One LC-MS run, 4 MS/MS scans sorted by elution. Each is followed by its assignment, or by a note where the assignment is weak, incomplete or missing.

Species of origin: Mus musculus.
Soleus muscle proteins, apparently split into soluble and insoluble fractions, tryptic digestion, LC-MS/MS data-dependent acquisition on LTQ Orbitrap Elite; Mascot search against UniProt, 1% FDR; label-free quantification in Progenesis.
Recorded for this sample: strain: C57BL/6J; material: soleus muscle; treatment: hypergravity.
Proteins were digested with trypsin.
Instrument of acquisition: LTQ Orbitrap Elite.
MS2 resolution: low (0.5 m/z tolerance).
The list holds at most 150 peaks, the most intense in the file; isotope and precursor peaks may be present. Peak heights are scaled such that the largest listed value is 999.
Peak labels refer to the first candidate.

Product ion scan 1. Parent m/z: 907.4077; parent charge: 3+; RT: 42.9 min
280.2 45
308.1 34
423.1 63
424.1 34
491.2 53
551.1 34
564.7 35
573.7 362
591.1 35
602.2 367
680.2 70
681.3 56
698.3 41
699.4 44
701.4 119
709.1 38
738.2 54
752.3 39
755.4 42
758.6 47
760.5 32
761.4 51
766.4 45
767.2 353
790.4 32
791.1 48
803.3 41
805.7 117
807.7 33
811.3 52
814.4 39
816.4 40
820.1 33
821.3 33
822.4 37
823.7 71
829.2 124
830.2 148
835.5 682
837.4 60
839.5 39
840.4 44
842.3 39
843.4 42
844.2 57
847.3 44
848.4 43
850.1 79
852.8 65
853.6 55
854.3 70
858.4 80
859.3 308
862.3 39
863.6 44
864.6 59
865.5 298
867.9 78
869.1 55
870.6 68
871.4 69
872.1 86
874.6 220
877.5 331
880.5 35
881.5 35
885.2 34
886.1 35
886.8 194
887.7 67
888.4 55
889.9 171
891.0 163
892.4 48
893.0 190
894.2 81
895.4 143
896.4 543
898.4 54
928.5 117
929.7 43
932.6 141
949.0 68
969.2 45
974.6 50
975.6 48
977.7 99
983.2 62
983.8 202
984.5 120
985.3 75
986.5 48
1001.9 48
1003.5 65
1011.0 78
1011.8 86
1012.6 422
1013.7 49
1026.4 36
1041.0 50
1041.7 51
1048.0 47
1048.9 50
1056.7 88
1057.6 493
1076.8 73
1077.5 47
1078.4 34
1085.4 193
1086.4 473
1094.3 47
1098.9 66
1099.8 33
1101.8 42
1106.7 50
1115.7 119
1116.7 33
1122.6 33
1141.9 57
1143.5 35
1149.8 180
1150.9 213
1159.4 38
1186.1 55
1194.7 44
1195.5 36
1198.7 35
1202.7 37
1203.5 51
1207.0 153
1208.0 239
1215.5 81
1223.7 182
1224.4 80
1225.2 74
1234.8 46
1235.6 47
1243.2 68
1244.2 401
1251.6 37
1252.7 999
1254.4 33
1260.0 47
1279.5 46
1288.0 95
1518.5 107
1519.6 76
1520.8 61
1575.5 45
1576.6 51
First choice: no reliable match
Measured neutral mass: 2719.201 Da

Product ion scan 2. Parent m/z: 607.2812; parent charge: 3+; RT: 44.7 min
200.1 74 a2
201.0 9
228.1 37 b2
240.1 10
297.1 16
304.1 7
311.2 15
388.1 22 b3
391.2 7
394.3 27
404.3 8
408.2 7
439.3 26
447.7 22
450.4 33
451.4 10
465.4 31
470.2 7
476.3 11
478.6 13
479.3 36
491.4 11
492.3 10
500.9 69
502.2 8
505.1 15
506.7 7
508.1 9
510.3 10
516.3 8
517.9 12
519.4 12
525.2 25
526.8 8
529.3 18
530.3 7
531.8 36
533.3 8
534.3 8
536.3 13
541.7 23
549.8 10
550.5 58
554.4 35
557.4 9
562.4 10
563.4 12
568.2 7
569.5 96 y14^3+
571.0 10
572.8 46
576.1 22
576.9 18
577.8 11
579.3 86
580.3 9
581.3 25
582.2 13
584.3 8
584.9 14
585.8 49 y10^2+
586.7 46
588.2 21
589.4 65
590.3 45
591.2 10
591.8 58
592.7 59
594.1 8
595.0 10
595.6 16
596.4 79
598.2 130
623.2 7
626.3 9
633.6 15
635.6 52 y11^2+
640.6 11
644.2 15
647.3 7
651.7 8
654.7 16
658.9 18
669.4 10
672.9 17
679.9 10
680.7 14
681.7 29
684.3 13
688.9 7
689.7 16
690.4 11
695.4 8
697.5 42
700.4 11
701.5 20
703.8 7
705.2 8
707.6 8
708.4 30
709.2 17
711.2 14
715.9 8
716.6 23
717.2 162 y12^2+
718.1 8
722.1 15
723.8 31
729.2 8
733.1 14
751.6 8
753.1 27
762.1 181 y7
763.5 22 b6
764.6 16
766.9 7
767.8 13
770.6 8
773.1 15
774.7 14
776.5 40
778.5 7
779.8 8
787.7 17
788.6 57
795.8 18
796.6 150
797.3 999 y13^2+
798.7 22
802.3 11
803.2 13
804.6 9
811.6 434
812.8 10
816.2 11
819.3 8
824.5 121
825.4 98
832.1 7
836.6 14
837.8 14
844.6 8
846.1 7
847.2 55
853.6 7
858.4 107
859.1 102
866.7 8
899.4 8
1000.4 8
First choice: NIC[Carbamidomethyl]YVITH[Carbamidomethyl]GDAKDQE, probability 0.40; alternatively NIC[Carbamidomethyl]YVITHGD[Carbamidomethyl]AKDQE, probability 0.25
Localization is not certain.
Measured neutral mass: 1818.822 Da

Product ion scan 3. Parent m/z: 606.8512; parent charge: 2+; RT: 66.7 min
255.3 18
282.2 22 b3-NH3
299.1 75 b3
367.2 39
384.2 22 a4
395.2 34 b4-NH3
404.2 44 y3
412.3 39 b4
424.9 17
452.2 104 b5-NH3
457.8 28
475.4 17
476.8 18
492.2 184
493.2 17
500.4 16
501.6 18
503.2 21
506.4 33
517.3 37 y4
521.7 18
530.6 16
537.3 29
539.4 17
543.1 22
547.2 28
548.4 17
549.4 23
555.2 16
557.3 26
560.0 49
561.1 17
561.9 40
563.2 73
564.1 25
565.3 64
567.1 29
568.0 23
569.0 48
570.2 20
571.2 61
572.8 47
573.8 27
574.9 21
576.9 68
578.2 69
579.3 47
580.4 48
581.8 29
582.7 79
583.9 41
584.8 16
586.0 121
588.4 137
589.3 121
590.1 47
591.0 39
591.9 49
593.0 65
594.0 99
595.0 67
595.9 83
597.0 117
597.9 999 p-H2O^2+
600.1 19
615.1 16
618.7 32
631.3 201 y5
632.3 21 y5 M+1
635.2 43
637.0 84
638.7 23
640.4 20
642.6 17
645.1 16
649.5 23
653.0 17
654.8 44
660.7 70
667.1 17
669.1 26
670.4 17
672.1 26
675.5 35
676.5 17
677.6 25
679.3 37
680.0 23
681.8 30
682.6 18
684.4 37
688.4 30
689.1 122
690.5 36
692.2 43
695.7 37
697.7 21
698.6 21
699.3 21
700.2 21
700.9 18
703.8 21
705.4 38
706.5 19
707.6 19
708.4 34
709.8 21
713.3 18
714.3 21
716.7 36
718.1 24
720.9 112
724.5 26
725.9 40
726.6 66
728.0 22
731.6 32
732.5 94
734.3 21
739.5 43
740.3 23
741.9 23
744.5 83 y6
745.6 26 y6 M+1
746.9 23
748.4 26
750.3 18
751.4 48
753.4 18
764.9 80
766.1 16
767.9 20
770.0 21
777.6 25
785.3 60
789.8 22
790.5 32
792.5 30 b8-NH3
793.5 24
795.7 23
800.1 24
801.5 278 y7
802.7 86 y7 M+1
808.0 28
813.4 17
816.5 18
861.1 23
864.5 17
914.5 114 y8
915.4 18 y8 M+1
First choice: QGLLGINIAE[Carbamidomethyl]K, probability 0.65; alternatively QGLLGINIAEK[Carbamidomethyl], probability 0.05
Localization is not certain.
Measured neutral mass: 1211.688 Da

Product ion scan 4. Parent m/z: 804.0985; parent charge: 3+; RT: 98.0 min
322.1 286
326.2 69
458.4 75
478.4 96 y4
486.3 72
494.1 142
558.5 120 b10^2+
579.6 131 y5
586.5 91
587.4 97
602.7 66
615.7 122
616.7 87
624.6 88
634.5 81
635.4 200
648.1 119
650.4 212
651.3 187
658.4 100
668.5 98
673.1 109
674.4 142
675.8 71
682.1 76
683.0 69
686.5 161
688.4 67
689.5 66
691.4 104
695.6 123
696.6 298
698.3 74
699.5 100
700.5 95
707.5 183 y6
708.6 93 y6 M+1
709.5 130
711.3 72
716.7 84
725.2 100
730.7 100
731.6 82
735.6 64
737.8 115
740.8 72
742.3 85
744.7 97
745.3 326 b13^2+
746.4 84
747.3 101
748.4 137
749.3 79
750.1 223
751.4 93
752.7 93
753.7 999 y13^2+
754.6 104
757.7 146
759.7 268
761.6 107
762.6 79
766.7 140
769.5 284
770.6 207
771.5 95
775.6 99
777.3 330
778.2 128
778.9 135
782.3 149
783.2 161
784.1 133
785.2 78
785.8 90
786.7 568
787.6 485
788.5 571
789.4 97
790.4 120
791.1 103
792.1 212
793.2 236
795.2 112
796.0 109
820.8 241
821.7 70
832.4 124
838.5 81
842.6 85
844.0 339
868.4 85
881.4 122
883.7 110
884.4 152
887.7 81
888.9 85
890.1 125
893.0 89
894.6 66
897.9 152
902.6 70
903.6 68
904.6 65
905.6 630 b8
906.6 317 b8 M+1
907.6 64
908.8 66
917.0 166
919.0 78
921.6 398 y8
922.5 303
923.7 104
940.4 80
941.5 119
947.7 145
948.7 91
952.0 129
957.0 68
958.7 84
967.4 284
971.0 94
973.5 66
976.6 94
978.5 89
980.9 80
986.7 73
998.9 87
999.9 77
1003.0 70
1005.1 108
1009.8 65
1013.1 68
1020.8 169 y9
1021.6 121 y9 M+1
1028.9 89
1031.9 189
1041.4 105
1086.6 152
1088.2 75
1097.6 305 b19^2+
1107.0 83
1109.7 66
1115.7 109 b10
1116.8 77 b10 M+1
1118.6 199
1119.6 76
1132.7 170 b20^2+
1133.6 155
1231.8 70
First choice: [Carbamidomethyl]-IGVDNHVLPLDC[Carbamidomethyl]VTLQTFLAK, probability 0.30; alternatively IGVDNH[Carbamidomethyl]VLPLDC[Carbamidomethyl]VTLQTFLAK, probability 0.25; alternatively IGVD[Carbamidomethyl]NHVLPLDC[Carbamidomethyl]VTLQTFLAK, probability 0.15
Localization is not certain.
Measured neutral mass: 2409.274 Da